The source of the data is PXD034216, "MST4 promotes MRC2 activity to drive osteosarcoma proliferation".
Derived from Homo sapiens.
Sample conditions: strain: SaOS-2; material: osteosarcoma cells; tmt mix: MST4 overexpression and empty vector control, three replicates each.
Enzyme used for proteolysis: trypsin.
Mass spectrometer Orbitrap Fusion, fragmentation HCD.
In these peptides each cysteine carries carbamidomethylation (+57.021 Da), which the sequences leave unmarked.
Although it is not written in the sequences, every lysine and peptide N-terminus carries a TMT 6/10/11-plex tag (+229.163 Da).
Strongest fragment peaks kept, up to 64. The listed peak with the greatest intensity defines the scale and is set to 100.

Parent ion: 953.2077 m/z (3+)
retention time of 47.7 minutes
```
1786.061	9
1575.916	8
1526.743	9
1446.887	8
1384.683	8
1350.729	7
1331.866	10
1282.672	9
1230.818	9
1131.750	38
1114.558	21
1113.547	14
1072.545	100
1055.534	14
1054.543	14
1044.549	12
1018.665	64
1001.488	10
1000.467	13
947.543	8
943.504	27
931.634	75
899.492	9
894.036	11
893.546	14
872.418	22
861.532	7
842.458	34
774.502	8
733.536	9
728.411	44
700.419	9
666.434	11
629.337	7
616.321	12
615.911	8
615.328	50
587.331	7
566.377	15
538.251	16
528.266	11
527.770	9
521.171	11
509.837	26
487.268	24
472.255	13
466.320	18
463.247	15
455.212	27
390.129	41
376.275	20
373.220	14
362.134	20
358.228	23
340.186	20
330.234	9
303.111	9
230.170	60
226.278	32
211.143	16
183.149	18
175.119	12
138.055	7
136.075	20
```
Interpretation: QEQINTEPLEDTVLSPTKK (high, 99%)
PTMs: only the fixed ones | Error: -1.4 ppm | Share of listed intensity explained: 69% | Backbone bonds with an ion: 16 of 18 | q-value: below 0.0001 | Protein match: DNA-directed RNA polymerase I subunit RPA34 (POLR1G, O15446) | Species: Homo sapiens | Stretches of unproven order: P8-L9, P16-T17
Peaks accounted for: 1072.545: b7; 931.634: y4; 1018.665: y5; 230.170: whole tag; 615.328: b3; 728.411: b4; 1131.750: y6; 842.458: b5; 455.212: int(PLED); 943.504: b6; 509.837: y5^2; 487.268: b2; 358.228: b1; 340.186: int(EPL); 376.275: y1; 466.320: y4^2; 183.149: int(PL-CO); 211.143: int(PL); 566.377: y6^2; 893.546: y12^2; 1054.543: b7-H2O; 1044.549: a7; 666.434: y8^2; 1331.866: y8; 1282.672: b9; 1786.061: y12; 700.419: a4; 1230.818: y7; 1526.743: b11; 330.234: a1; 733.536: y2; 1446.887: y9; 615.911: y7^2; 1575.916: y10; 947.543: prec-NH3^3; 587.331: a3